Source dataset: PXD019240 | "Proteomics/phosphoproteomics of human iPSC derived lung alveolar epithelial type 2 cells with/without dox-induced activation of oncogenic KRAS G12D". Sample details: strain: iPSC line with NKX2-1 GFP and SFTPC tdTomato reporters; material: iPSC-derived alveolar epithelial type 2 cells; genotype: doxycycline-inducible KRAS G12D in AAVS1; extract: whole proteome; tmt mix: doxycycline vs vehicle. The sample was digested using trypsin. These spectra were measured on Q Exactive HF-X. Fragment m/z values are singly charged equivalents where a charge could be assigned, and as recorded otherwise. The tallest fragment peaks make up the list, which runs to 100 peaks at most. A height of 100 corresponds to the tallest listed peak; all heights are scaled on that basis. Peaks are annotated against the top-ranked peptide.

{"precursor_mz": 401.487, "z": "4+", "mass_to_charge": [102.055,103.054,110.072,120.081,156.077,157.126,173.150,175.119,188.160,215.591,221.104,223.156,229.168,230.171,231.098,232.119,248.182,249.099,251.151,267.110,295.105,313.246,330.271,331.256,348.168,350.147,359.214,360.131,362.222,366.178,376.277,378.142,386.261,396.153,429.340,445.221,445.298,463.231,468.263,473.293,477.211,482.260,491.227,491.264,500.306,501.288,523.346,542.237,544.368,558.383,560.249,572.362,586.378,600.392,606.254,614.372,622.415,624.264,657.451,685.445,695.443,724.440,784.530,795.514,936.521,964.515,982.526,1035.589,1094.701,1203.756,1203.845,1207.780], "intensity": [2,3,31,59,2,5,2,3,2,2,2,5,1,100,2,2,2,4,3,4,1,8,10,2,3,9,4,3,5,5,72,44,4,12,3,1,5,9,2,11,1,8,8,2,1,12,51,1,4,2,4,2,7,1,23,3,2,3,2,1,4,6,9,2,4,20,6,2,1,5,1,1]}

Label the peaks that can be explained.
* 376.28 = y1+
* 523.35 = y2+
* 622.42 = y3+
* 1094.70 = y5+
* 1207.78 = y6+
* 396.15 = b3+
* 624.26 = b5+
* 491.26 = b6++
* 378.14 = b3-H2O+
* 491.23 = b4-H2O+
* 606.25 = b5-H2O+
* 482.26 = b6-H2O++
* 102.06 = a1+
* 231.10 = a2+
* 223.16 = HI-CO internal
* 249.10 = EH-H2O internal
* 251.15 = HI internal
* 267.11 = EH internal
* 366.18 = HID internal
* 445.30 = DK[TMT6plex]-CO internal
* 473.29 = DK[TMT6plex] internal
* 572.36 = DK[TMT6plex]V internal
* 586.38 = IDK[TMT6plex] internal
* 685.45 = IDK[TMT6plex]V internal
* 110.07 = immonium H
* 120.08 = immonium F
* 230.17 = tag ion

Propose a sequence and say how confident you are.
EEHIDK[TMT6plex]VFK[TMT6plex]
Chance of being right: 0.98

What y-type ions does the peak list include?
y1, y2, y3, y5 and y6.

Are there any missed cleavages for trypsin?
The chain stayed uncut after K6, which makes 1.

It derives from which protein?
Alpha-taxilin (TXLNA, P40222), residues 320 to 328 (other genes whose proteins hold it: 1).

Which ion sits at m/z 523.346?
m/z 523.346 is y2+: the last 2 residues (FK), charge 1+.